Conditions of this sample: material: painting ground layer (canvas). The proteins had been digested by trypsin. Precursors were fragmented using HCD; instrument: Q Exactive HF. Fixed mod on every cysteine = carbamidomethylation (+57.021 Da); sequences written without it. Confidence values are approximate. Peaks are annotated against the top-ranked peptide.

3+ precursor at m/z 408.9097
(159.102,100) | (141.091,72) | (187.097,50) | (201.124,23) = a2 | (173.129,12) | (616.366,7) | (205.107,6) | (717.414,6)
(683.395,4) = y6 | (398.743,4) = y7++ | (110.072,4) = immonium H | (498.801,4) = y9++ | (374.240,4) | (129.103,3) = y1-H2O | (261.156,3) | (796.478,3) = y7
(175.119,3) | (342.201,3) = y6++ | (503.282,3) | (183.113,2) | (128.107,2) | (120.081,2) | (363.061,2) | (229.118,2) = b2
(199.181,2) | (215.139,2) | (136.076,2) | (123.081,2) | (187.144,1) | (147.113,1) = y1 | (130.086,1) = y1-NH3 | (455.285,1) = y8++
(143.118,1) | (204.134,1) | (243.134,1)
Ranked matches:
* DLSLLGSHVRK	0.99
PTMs: none
Matched intensity: 16%
Bond coverage: 5 of 10
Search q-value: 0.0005
Measured neutral mass: 1223.707 Da